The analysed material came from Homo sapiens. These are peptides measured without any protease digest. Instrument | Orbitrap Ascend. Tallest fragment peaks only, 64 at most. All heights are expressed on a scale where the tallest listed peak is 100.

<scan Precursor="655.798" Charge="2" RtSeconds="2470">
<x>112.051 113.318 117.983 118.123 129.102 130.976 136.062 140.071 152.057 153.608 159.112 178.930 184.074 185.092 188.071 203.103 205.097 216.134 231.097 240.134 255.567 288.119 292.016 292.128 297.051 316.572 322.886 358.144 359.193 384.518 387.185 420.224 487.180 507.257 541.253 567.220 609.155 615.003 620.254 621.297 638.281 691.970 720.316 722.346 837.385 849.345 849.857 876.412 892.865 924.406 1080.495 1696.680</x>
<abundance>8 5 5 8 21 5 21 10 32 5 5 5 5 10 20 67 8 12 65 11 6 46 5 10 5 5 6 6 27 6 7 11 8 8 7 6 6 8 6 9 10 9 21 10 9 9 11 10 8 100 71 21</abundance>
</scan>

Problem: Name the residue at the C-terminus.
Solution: W (tryptophan).

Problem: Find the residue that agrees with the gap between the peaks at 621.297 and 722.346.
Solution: Gap: 101.049 | Match: threonine (T) | Residue mass: 101.048

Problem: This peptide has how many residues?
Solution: The peptide has 12 residues.

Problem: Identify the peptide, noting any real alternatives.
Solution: TEGVSDTNSKSW (99%)

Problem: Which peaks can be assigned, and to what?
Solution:
  203.103 a2
  205.097 y1
  216.134 internal SK
  231.097 b2
  288.119 b3
  292.128 y2
  359.193 a4
  387.185 b4
  420.224 y3
  507.257 y4
  621.297 y5
  722.346 y6
  924.406 y8
  1080.495 y10

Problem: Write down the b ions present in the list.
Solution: b2, b3 and b4.

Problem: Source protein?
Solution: Ubiquitin-conjugating enzyme E2 variant 3 (UEVLD, Q8IX04), residues 163 to 174.